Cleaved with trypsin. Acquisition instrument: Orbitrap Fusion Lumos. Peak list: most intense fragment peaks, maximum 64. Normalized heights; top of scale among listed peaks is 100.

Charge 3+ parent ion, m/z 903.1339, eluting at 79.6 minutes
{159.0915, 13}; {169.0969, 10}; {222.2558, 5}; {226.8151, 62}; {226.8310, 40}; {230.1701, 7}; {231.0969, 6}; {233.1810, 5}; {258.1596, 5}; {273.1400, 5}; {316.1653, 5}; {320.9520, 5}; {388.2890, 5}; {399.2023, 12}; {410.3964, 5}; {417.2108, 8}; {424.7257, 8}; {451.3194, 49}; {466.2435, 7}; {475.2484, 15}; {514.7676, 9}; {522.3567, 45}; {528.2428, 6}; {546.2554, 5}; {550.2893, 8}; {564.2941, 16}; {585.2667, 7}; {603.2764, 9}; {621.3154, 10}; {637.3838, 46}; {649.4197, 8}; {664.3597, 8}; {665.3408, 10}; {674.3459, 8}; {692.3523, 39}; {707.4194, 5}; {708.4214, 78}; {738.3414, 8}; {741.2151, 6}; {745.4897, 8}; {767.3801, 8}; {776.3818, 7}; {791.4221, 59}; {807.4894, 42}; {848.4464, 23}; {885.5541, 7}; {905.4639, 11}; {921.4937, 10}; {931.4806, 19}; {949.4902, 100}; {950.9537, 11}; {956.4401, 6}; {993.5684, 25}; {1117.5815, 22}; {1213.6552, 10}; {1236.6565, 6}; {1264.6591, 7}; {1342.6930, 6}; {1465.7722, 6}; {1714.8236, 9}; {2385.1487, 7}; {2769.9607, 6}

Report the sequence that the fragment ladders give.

The neutral mass of the precursor (m/z 903.1339, 3+) is 2706.380 Da.

y series (read from the C-terminus; start 19.018, water plus a proton):
y1 451.3194: +432.3016 = K(+304.21)
y2 522.3567: +71.0373 = A
y3 637.3838: +115.0271 = D
y4 708.4214: +71.0376 = A
y5 807.4894: +99.0680 = V
y6 993.5684: +186.0790 = W
y8 1213.6552: +220.0868 = possibly G + Y (order not shown)
y9 1342.6930: +129.0378 = E
Mass difference, last y ion to MH+: 1364.69 = residues left unassigned

b ladder from the N-terminus, baseline proton = 1.007:
b? 564.2941: +563.2868 = possibly M + Q, after taking off the terminal +304.21 (order not shown)
b? 621.3154: +57.0213 = G
b? 692.3523: +71.0369 = A
b? 791.4221: +99.0698 = V
b? 848.4464: +57.0243 = G
b? 949.4902: +101.0438 = T
b? 1117.5815: +168.0913 = possibly A + P (order not shown)
b? 1264.6591: +147.0776 = F
b? 1714.8236: +450.1645 = residues left unassigned

Between the cleavages of b 1264.6591 and y 1342.6930, by the precursor mass: 101.04 = T

Result: <563.2868>GAVGT<168.0913>FTE<220.0868>WVADAK[TMTpro], incomplete where a mass is shown.

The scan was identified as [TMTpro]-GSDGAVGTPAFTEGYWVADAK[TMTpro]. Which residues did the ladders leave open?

[TMTpro]-GSD accounts for the 563.2868 gap (calc. 563.288).
PA accounts for the 168.0913 gap (calc. 168.090).
GY accounts for the 220.0868 gap (calc. 220.085).
The whole peptide comes to 2706.379 Da, against 2706.380 measured.

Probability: 99%
Fragment assignments: b8 = 949.4902, y4 = 708.4214, b6 = 791.4221, y1 = 451.3194, y3 = 637.3838, y2 = 522.3567, y5 = 807.4894, b5 = 692.3523, y6 = 993.5684, b7 = 848.4464, b10 = 1117.5815, b8-18 = 931.4806, b3 = 564.2941, immonium W = 159.0915, y8 = 1213.6552, a8 = 921.4937, internal PA = 169.0969, b4 = 621.3154, b15 = 1714.8236, internal PAFTEG = 603.2764, b5-18 = 674.3459, a5 = 664.3597, internal TPAF = 417.2108, b11 = 1264.6591, a11 = 1236.6565, internal TE = 231.0969, y9 = 1342.6930, internal PAFTE = 546.2554, internal PAF = 316.1653